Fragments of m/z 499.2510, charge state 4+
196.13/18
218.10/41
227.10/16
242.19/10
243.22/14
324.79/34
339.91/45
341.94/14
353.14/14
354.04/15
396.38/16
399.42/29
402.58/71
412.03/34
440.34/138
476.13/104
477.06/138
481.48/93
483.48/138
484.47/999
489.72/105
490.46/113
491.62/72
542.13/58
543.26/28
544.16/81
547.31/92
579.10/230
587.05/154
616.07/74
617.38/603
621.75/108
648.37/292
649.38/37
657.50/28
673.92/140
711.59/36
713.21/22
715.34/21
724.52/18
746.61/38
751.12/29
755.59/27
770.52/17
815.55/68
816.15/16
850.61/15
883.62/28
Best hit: IQKDTDRDNFLTAEEAK
Assignment confidence: secure, 99%
Competing matches: none close
Theoretical neutral mass: 1992.9752 Da
Share of listed intensity explained: 41%
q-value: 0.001
Organism: Staphylococcus aureus
Observed mass: 1992.975 Da
Order taken from the database: I1-D4, T5-F10, A16-K17
Peak assignments: 218.10 (y_2); 476.13 (y_4); 483.48 (b_12+++); 544.16 (b_9++ or b_14-H2O+++); 547.31 (y_5); 579.10 (y_15-H2O+++); 617.38 (b_10++); 648.37 (y_6); 649.38 (y_6 13C); 673.92 (b_11++); 715.34 (b_12-H2O++); 755.59 (y_13++); 815.55 (b_14-H2O++)

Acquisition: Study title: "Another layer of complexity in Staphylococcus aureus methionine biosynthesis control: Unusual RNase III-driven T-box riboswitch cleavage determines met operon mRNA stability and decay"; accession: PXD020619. The sample is from Staphylococcus aureus subsp. aureus str. Newman. Sample conditions: strain: Newman; material: cells; medium: chemically defined medium without methionine; treatment: methionine addition after methionine deprivation; dose: 10 mM methionine. Protease: trypsin. Fragment masses are of low resolution, good to about 0.5 m/z.